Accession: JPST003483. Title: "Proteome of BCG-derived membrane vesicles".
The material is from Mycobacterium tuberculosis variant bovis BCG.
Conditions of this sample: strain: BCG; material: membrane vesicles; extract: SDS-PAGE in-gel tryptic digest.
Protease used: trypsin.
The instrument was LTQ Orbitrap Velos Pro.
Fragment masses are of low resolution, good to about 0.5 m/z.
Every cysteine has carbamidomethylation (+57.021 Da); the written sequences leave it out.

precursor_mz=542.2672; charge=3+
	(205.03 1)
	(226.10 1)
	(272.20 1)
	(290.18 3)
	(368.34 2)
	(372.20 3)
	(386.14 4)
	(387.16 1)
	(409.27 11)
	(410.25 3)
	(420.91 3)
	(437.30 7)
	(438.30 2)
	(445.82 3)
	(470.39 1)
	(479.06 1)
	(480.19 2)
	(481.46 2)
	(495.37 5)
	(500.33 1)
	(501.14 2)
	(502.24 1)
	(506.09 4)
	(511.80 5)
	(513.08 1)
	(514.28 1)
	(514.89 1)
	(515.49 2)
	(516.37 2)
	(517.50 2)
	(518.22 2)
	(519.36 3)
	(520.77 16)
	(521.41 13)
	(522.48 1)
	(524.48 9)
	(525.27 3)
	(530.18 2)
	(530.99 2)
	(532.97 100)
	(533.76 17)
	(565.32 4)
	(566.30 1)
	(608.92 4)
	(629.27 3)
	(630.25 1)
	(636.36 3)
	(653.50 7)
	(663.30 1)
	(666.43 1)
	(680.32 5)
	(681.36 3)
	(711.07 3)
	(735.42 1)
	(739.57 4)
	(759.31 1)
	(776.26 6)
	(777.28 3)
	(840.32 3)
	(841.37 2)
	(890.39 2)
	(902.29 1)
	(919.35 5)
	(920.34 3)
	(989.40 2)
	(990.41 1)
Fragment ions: y(3) = 409.27, y(5) = 636.36, y(11)^2+ = 653.50, y(12)^2+ = 711.07, y(13)^2+ = 739.57, b(5) = 506.09, b(8)^2+ = 445.82, b(9) = 989.40, b(9)^2+ = 495.37, b(11)^2+ = 608.92, y(4)-H2O = 519.36, y(3) M+1 = 410.25, b(9) M+1 = 990.41
Possible sequences: {"M(ox)GDGERIDVVQPHR": 0.90}
Modifications: oxidation on M1; Error: +0.6 ppm; Explained intensity: 17%; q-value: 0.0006; From protein: L-glutamate gamma-semialdehyde dehydrogenase (rocA, O50443); Residues: 52-65; Organism: Mycobacterium tuberculosis